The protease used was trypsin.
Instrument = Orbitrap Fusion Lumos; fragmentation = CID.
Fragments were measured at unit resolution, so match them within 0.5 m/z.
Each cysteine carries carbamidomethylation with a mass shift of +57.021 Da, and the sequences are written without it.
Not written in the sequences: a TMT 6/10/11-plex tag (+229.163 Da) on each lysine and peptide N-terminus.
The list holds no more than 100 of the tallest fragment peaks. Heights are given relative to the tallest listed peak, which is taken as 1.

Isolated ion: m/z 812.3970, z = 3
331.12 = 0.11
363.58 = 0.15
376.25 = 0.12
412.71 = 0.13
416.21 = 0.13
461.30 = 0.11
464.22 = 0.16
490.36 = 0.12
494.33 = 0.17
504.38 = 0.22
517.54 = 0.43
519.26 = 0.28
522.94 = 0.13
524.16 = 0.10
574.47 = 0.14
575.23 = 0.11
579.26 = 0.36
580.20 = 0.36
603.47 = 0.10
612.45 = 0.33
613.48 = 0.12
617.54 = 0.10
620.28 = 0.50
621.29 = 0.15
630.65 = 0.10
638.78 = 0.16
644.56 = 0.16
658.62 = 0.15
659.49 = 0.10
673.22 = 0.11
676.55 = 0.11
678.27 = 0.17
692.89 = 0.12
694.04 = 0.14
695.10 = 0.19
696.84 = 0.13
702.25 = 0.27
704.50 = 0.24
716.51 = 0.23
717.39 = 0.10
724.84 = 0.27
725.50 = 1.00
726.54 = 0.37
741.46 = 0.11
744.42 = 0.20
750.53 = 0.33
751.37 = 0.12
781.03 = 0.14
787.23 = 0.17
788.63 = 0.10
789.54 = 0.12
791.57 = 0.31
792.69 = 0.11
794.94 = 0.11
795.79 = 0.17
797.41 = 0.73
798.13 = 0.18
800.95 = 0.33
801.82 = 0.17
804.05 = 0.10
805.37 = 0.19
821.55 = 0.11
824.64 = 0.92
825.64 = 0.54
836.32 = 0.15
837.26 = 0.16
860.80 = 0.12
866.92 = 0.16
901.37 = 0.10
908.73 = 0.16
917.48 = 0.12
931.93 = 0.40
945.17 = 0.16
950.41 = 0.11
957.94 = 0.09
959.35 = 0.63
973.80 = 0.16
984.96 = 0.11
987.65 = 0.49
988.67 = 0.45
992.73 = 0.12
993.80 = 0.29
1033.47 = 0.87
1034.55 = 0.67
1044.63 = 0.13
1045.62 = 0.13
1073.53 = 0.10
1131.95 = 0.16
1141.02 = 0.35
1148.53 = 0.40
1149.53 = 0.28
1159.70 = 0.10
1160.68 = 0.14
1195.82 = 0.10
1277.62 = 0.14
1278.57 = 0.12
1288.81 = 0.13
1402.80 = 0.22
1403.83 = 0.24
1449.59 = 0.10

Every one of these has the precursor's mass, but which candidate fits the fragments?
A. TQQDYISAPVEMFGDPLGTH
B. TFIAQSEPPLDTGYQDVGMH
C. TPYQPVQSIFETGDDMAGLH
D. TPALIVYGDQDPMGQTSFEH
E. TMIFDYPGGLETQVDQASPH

D - TPALIVYGDQDPMGQTSFEH. b and y ion matches: 5 for A, 2 for B, 4 for C, 17 for D and 5 for E.

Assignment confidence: 99%
Interpreted peaks: 517.54 [y9(2+)], 519.26 [y4], 612.45 [b4], 613.48 [b4+i], 620.28 [y5], 621.29 [y5+i], 638.78 [y11(2+)], 644.56 [b10(2+)], 724.84 [y13(2+)], 725.50 [b5], 726.54 [b5+i], 750.53 [b12(2+)], 805.37 [y7], 824.64 [b6], 825.64 [b6+i], 908.73 [b15(2+)], 959.35 [b16(2+)], 987.65 [b7], 1033.47 [y9], 1034.55 [y9+i], 1044.63 [b8], 1141.02 [b19(2+)], 1148.53 [y10], 1149.53 [y10+i], 1159.70 [b9], 1402.80 [b11]